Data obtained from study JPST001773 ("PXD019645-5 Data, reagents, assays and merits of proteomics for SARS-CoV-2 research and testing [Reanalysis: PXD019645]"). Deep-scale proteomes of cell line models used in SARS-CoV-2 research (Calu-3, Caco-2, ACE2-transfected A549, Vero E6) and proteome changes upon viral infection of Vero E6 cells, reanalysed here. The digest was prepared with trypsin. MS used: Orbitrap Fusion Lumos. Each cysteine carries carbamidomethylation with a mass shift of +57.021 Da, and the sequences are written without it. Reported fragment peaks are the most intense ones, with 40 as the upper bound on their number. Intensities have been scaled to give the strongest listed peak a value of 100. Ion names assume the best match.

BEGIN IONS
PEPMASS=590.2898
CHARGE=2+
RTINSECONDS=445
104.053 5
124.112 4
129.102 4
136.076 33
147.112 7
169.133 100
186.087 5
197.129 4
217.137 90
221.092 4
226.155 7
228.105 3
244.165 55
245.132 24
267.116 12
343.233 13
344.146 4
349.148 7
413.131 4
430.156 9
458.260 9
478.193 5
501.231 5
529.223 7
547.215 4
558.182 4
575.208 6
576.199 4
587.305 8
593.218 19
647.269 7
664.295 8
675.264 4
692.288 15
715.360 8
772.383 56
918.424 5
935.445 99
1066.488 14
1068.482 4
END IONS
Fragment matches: y1 +K at 147.11; y2 +P at 244.17; y3 +V at 343.23; y4 +D at 458.26; y5 +E at 587.31; y6 +Q at 715.36; y7 +G at 772.38; y8 +Y at 935.45; y9 +M at 1066.49; b2 +LM at 245.13; y1-H2O at 129.10; y2-H2O at 226.16; y8-NH3 at 918.42; a2 at 217.14; int(VP-CO) at 169.13; int(GQ) at 186.09; int(VP) at 197.13; int(YG) at 221.09; int(EDV) at 344.15; int(YGQ) at 349.15; int(GQED) at 430.16; int(YGQE) at 478.19; imm. M at 104.05; imm. Y at 136.08
Match: LMYGQEDVPK, high
Theoretical neutral mass: 1178.5642 Da; Precursor error: +0.8 ppm; Intensity explained: 84%; Backbone bonds with an ion: 9 of 9; Observed mass: 1178.565 Da; Order taken from the database: none